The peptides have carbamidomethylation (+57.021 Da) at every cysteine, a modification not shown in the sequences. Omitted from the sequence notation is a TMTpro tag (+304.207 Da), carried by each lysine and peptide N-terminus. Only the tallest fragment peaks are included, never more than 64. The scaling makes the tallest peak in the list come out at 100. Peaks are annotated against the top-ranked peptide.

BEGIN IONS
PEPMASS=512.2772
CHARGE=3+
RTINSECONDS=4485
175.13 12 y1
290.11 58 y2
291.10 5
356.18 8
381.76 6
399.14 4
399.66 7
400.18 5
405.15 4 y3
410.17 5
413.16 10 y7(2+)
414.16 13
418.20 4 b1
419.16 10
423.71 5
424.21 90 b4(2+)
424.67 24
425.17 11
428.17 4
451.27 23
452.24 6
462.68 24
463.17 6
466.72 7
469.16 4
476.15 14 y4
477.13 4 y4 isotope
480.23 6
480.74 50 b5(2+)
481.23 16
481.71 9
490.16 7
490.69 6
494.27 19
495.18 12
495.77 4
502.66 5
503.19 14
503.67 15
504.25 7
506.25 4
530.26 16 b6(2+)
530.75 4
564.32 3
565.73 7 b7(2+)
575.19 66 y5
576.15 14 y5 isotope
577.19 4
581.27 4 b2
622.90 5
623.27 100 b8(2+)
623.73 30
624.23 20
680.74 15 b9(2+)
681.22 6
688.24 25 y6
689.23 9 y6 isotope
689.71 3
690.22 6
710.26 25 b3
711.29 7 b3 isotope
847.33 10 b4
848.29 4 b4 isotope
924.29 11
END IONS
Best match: LYEHIVADDR (confidence 0.99)
Mods: only the fixed ones | Calculated monoisotopic mass: 1533.8112 Da | Mass error: -0.9 ppm | Explained intensity: 58% | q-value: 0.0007 | Order not shown by the fragments: none

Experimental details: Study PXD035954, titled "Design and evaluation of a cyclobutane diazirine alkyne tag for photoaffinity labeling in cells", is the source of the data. Sample species: Homo sapiens. The digest was prepared with trypsin. The fragmentation method was CID, and the measurements were made on Orbitrap Fusion Lumos. The fragment scans are low resolution (about ±0.5 m/z).